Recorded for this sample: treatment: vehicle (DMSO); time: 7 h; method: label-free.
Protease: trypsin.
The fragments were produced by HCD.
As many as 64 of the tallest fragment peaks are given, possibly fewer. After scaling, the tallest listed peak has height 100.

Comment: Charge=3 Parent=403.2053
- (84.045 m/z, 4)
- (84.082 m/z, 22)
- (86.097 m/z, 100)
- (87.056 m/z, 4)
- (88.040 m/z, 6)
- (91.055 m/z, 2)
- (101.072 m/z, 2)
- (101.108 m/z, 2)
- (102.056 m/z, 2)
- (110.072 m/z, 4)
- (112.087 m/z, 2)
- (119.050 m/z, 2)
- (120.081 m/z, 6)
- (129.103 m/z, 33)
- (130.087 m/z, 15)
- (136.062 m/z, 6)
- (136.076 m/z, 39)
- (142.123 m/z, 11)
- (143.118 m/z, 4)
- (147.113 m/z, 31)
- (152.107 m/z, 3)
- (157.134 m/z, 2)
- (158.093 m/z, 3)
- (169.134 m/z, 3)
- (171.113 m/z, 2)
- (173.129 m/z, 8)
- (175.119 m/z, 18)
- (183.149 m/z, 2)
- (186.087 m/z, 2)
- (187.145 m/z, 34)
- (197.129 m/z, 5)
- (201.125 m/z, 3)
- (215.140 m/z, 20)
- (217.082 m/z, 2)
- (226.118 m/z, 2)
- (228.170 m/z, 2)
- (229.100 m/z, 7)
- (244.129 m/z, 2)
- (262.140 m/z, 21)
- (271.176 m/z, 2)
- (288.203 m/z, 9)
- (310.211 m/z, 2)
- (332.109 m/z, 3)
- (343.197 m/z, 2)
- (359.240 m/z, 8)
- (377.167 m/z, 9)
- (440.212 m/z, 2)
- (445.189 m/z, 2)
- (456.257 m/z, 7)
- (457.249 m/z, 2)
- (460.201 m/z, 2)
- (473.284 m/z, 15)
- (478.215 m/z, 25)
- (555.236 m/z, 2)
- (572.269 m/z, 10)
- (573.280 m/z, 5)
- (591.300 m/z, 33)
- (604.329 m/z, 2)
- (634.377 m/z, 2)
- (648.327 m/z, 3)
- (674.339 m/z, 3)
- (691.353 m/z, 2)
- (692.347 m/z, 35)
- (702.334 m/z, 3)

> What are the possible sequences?
KVDNDYNALR
ID confidence: confident, 99%

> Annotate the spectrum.
* 86.10 = imm. L/I
* 136.08 = imm. Y
* 84.08 = imm. K-NH3
* 175.12 = y1
* 473.28 = y4
* 572.27 = b5
* 288.20 = y2
* 359.24 = y3
* 456.26 = y4-NH3
* 88.04 = imm. D
* 87.06 = imm. N
* 158.09 = y1-NH3
* 440.21 = b4-NH3
* 271.18 = y2-NH3
* 112.09 = imm. R-NH3
* 101.11 = a1
* 228.17 = b2
* 343.20 = b3

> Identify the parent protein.
Unconventional prefoldin RPB5 interactor 1 (URI1, O94763), residues 53 to 62.

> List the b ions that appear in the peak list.
b2, b3 and b5.

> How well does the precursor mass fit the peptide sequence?
The calculated value is m/z 403.2070, and the resulting error is -4.3 ppm.

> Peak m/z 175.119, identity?
m/z 175.119 is assigned as y1, that is, the last residue (R), charge 1+.